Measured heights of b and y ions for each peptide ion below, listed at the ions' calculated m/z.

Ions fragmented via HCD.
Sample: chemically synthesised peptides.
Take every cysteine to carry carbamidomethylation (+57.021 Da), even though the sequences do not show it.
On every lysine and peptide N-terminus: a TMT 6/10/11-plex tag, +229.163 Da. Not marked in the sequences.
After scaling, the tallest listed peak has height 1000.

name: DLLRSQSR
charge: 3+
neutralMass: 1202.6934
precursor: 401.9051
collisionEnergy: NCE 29
mzs: [430.259,345.197,458.281,477.242,364.237,515.298,175.119,471.782,571.365,390.210,262.151,373.717,407.753,239.124,317.175]
intensities: [1000,600,530,370,200,190,180,120,120,110,100,50,50,40,30]
ion: ["y7 2+","b1","b2","y4","b4 2+","b7 2+","y1","b6 2+","b3","y3","y2","y6 2+","b5 2+","y4 2+","y5 2+"]

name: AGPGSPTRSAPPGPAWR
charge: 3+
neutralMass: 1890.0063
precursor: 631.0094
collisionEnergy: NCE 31
mzs: [765.915,175.119,599.335,681.870,780.415,795.910]
intensities: [1000,500,500,500,500,500]
ion: ["b15 2+","y1","b5","b13 2+","y7","y16 2+"]

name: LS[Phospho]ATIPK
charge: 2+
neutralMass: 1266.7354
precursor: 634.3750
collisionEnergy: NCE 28
mzs: [473.328,758.497,343.254,687.460,510.253,795.422,581.290,376.276,682.337,925.496]
intensities: [1000,250,240,160,150,100,60,50,50,30]
ion: ["y2","y5","b1","y4","b2","b5","b3","y1","b4","y6"]